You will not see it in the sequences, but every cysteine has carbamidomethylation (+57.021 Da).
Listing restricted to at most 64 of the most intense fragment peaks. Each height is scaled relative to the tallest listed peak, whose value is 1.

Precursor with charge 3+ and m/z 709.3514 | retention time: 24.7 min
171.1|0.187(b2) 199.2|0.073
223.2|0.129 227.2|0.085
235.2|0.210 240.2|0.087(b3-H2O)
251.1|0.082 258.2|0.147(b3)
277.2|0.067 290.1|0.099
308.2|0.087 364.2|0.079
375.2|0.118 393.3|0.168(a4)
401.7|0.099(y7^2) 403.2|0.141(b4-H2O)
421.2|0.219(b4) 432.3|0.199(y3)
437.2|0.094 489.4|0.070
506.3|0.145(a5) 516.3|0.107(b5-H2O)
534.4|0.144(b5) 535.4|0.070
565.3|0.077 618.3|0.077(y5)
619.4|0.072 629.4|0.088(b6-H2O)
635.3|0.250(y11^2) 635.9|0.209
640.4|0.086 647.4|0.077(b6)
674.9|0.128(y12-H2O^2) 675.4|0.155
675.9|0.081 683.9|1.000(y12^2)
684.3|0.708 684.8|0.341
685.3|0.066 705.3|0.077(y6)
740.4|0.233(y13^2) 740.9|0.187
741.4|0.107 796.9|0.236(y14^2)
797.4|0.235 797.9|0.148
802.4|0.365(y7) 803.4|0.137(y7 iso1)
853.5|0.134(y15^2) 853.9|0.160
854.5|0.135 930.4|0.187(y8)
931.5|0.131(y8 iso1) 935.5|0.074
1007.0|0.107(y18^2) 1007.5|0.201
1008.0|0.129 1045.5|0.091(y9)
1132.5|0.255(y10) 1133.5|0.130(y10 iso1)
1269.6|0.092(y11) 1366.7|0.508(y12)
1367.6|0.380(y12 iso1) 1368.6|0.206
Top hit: IGSYILLPHSDQPSGEPCR, confident, 99%
PTMs: only the fixed ones; Formula: C92H144N26O30S; Error: +2.9 ppm; Matched intensity: 58%; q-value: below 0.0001; Species: Nitrosopumilus maritimus; Residues the ladder does not order: G15-E16, P17-R19

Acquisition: The sample was obtained from Nitrosopumilus maritimus SCM1. Conditions of this sample: strain: SCM1; material: whole cells; medium: trace metal clean medium with 1 mM ammonia. Digestion enzyme: trypsin. Mass spectrometer used: Orbitrap Fusion. Fragment tolerance: 0.5 m/z.